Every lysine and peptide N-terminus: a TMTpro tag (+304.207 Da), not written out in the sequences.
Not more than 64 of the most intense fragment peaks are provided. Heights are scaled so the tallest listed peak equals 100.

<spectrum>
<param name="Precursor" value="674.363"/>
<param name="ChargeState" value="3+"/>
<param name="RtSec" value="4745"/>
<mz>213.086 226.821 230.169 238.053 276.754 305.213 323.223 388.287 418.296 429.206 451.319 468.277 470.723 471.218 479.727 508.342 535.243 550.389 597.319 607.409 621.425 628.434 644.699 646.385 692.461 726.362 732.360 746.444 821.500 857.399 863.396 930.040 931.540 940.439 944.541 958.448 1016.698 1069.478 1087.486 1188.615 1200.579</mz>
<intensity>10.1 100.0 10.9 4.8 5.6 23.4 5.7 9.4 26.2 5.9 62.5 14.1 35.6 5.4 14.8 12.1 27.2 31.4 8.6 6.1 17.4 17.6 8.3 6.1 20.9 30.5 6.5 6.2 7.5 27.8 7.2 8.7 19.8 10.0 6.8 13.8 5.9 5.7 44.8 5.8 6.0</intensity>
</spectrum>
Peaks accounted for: [(451.319, "y1+ +K"), (550.389, "y2+ +V"), (621.425, "y3+ +A"), (692.461, "y4+ +A"), (821.500, "y5+ +E"), (468.277, "b1+ +Y"), (597.319, "b2+ +E"), (726.362, "b3+ +E"), (857.399, "b4+ +M"), (958.448, "b5+ +T"), (1087.486, "b6+ +E"), (1200.579, "b7+ +L"), (940.439, "b5-H2O+"), (1069.478, "b6-H2O+"), (305.213, "tag ion")]
Best match: YEEMTELEAAVK [almost certain, 99%]
Mods: only the fixed ones
Calculated mass: 2020.0684 Da
Share of listed intensity explained: 46%
Backbone bonds with an ion: 11 of 11
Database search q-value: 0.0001
Protein's organism: Bdellovibrio bacteriovorus
Order not fixed by the main ion series: none

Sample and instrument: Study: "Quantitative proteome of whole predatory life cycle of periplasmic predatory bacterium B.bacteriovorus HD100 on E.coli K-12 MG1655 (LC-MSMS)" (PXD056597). Origin (species): Bdellovibrio bacteriovorus HD100. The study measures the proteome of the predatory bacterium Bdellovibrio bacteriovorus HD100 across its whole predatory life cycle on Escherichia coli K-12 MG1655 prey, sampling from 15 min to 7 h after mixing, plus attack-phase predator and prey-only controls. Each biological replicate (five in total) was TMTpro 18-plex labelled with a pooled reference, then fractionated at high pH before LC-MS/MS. Sample conditions: strain: HD100 and K-12 MG1655; material: cell pellet; genotype: wild type; medium: Ca/HEPES buffer. The digestion used trypsin. The spectra were recorded on Orbitrap Fusion Lumos.